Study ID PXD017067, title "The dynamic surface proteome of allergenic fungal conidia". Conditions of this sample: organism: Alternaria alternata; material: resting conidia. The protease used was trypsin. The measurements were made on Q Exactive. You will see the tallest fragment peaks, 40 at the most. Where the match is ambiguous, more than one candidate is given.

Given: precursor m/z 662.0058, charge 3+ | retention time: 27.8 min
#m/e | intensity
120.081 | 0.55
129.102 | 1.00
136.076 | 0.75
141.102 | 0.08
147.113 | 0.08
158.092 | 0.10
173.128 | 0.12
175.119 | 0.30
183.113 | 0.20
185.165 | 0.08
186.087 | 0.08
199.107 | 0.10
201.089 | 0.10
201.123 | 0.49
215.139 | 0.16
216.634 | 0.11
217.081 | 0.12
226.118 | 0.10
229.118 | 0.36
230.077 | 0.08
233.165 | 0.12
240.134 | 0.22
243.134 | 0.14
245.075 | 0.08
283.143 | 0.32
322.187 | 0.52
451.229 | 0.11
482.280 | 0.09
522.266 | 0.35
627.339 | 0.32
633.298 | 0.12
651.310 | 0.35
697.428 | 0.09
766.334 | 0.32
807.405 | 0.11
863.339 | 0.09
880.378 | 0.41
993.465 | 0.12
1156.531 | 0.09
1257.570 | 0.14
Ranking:
#1 LDLEKKTYINDEAEFR (99%)
Modifications: none | Formula: C88H138N22O30 | Intensity explained: 65% | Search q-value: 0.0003 | Source protein: Transaldolase (AA0117_g5183, A0A177DIQ1) | Residues: 272-287 | Measured neutral mass: 1982.996 Da | Order not shown by the fragments: L1-D2, L3-K6
Matched peaks:
| m/z | ion |
|---|---|
| 136.076 | Y immonium |
| 120.081 | F immonium |
| 322.187 | y2 |
| 201.123 | a2 |
| 880.378 | y7 |
| 229.118 | b2 |
| 522.266 | y4 |
| 651.310 | y5 |
| 766.334 | y6 |
| 175.119 | y1 |
| 215.139 | int(LE-CO) |
| 1257.570 | y10 |
| 243.134 | int(LE) |
| 217.081 | int(DE-CO) |
| 993.465 | y8 |
| 633.298 | y5-H2O |
| 451.229 | y3 |
| 226.118 | y3++ |
| 158.092 | y1-NH3 |
| 201.089 | int(EA) |
| 1156.531 | y9 |
| 245.075 | int(DE) |
| 230.077 | int(ND) |